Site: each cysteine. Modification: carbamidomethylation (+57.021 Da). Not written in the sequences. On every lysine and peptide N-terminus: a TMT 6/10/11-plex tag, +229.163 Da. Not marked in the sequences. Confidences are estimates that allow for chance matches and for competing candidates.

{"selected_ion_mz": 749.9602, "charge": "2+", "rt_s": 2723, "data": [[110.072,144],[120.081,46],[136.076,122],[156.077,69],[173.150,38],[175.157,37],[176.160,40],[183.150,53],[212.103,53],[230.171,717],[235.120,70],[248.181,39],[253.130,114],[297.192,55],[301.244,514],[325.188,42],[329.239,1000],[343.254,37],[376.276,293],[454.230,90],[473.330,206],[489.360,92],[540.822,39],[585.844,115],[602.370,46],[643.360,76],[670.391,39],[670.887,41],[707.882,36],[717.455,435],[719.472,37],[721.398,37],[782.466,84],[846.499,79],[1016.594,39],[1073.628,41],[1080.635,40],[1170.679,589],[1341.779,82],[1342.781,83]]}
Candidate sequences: {"VPGGIEPMLK": "very strong"}
Modified residues: only the fixed ones
Molecular formula: C63[13C]8H121N13[15N]2O17S
Error: +4.3 ppm
Backbone bonds with an ion: 7 of 9
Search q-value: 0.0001
From protein: Cullin-5 (Cul5, Q9JJ31)
Measured neutral mass: 1497.906 Da
Fragment assignments: int(PGG) = 212.103, cleaved tag = 230.171, a1 = 301.244, int(PGGI) = 325.188, b1 = 329.239, y1 = 376.276, int(PGGIE) = 454.230, y2 = 489.360, y9^2 = 585.844, y4 = 717.455, b6 = 782.466, y5 = 846.499, y7 = 1016.594, y8 = 1073.628, y9 = 1170.679

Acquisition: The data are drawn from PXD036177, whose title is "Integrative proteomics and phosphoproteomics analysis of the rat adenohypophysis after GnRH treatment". Sample origin: Rattus norvegicus. Proteolysis was carried out with trypsin. Fragment spectra were generated by HCD and measured on Q Exactive HF.